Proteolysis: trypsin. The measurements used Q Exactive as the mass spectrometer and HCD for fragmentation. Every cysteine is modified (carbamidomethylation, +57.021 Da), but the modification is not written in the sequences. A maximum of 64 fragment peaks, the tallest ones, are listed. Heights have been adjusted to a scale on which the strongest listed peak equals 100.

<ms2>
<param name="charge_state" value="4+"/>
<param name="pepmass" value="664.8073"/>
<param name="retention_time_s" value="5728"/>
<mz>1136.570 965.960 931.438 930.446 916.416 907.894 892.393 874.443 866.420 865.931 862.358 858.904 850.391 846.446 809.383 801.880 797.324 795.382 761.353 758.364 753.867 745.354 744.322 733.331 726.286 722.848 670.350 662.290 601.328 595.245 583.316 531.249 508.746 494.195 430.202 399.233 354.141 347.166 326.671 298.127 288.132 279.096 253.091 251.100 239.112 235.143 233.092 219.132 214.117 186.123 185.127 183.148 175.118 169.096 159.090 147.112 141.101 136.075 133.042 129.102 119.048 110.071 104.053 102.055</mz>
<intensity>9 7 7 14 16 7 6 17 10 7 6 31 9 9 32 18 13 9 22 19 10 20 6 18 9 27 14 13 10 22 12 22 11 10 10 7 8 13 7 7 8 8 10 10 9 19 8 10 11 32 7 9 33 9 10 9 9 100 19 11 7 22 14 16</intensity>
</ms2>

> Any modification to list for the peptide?
Yes, the peptide carries oxidation on M19.

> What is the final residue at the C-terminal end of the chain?
R (arginine).

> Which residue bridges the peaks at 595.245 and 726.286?
The gap is 131.041, which matches methionine (M), residue mass 131.040.

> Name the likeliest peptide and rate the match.
1) RLETTCIYVTHDQIEAMTM[Oxidation]GDR (confident)

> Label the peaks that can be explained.
immonium E = 102.055, immonium M = 104.053, immonium H = 110.071, immonium C(cam) = 133.042, immonium Y = 136.075, y1+ = 175.118, internal-MT = 233.092, internal-TH = 239.112, internal-HD = 253.091, y5++ = 298.127, y3+ = 347.166, internal-THD = 354.141, b3+ = 399.233, y4-CH4SO+ = 430.202, y4+ = 494.195, y5-CH4SO+ = 531.249, b5-H2O+ = 583.316, y5+ = 595.245, b5+ = 601.328, y6-CH4SO+ = 662.290, y6+ = 726.286, b12++ = 745.354, b6+ = 761.353, y7+ = 797.324, b13++ = 809.383, a7+ = 846.446, b14++ = 865.931, b7+ = 874.443, b15++ = 930.446, b16++ = 965.960, b9+ = 1136.570

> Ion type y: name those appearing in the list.
y1, y3, y4, y5, y6 and y7.

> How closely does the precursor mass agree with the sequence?
By calculation the m/z is 664.8096, which means an error of -3.4 ppm.

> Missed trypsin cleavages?
Number missed: 1, directly after R1.

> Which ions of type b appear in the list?
b3, b5, b6, b7, b9, b12, b13, b14, b15 and b16.